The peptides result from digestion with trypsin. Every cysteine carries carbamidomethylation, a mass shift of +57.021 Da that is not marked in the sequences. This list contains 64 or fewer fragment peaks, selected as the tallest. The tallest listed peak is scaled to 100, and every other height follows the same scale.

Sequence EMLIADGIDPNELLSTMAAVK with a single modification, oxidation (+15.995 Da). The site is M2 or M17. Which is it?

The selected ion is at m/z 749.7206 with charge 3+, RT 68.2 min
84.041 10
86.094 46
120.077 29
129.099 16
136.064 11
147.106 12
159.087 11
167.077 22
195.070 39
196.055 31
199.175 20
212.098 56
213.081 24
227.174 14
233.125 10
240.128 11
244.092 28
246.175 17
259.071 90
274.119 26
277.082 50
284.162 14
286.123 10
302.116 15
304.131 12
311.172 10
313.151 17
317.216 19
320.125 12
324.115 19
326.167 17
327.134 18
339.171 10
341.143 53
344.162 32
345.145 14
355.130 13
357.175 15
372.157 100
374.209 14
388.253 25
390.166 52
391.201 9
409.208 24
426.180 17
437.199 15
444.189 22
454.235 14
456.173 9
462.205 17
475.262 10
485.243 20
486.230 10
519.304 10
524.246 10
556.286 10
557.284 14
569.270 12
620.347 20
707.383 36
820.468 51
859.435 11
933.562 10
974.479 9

Ion evidence (b2 at 277.082, b3 at 390.166 and y8 at 820.468) fits M2, not M17. M2 carries the modification: EM(+15.99)LIADGIDPNELLSTMAAVK.

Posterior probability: 0.99
What each peak is: 86.09: imm. L/I; 227.17: int LI; 244.09: int NE; 246.18: y2; 259.07: b2-H2O; 277.08: b2; 286.12: int TMA-H2O; 302.12: int STM-H2O; 304.13: int TMA; 317.22: y3; 320.13: int STM; 327.13: int DPN; 339.17: int NEL-H2O; 341.14: int PNE; 357.18: int NEL; 372.16: b3-H2O; 374.21: int M(+15.99)LI; 388.25: y4; 390.17: b3; 454.24: int PNEL; 456.17: int DPNE; 485.24: b4-H2O; 519.30: y5; 556.29: b5-H2O; 620.35: y6; 707.38: y7; 820.47: y8; 859.44: b8; 933.56: y9; 974.48: b9